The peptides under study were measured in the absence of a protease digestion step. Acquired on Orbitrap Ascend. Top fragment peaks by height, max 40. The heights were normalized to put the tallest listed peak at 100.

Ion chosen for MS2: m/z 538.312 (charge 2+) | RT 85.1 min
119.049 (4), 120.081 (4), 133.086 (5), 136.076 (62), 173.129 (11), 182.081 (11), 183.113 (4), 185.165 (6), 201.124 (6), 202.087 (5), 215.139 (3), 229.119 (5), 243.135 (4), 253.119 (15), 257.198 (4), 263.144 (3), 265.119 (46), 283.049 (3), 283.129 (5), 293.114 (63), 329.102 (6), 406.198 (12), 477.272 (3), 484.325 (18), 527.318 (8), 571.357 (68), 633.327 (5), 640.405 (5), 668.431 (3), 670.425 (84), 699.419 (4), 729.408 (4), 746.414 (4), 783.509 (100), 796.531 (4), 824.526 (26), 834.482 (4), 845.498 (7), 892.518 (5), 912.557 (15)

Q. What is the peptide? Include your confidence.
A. YEIVSPIRV (0.99)

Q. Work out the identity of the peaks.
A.
y4	484.325
y5 +S	571.357
y6 +V	670.425
y7 +I	783.509
y8 +E	912.557
b2 +YE	293.114
b3 +I	406.198
a2	265.119
EI-28 internal	215.139
EI internal	243.135
imm. Y	136.076